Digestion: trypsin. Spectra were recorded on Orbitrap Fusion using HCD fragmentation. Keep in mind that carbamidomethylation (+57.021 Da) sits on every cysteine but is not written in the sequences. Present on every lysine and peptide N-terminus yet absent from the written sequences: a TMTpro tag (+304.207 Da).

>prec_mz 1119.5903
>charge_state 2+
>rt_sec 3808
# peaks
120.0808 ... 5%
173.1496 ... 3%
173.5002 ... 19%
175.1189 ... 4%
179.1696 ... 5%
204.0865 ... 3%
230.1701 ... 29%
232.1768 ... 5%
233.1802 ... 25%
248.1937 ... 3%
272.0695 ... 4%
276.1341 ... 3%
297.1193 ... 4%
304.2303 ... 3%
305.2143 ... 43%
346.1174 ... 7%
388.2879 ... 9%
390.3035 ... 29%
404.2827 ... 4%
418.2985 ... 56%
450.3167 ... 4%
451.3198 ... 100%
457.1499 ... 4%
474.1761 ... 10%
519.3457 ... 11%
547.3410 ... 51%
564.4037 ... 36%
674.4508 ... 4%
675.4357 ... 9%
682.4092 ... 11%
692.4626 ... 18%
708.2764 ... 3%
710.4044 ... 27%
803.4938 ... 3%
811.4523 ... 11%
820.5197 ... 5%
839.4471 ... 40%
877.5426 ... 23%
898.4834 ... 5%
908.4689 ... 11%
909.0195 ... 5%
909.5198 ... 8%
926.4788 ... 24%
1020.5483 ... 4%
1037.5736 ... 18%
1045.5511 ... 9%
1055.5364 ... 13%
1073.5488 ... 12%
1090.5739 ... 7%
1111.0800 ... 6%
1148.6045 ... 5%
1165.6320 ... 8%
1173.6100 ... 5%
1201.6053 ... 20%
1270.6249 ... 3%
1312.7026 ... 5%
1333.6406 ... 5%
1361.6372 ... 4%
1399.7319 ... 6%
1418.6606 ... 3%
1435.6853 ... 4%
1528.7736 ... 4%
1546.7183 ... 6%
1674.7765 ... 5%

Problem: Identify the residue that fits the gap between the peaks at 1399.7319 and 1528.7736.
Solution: The spacing comes out at 129.0417. That corresponds to glutamate (E), residue mass 129.0426.

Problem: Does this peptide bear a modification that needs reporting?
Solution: No reportable modification.

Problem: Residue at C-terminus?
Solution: It is lysine (K).

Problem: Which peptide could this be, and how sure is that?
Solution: LEYESFQCGQQIK - very strong, 99%

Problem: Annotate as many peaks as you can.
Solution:
451.3198	y1
418.2985	b1
547.3410	b2
305.2143	tag ion
839.4471	b4
564.4037	y2
390.3035	a1
710.4044	b3
926.4788	b5
877.5426	y5
1201.6053	b7
1037.5736	y6
692.4626	y3
1055.5364	b6-H2O
1073.5488	b6
682.4092	a3
811.4523	a4
519.3457	a2
908.4689	b5-H2O
474.1761	internal QCGQ
1045.5511	a6
675.4357	y3-NH3
1165.6320	y7
346.1174	internal QCG
1399.7319	y9
1546.7183	b10
1111.0800	p-NH3^2
1173.6100	a7
1148.6045	y7-NH3
120.0808	imm F
1312.7026	y8
820.5197	y4
898.4834	a5
1674.7765	b11
1333.6406	a8
1361.6372	b8
1528.7736	y10
1020.5483	y6-NH3
674.4508	y3-H2O
803.4938	y4-NH3
276.1341	internal FQ
1418.6606	b9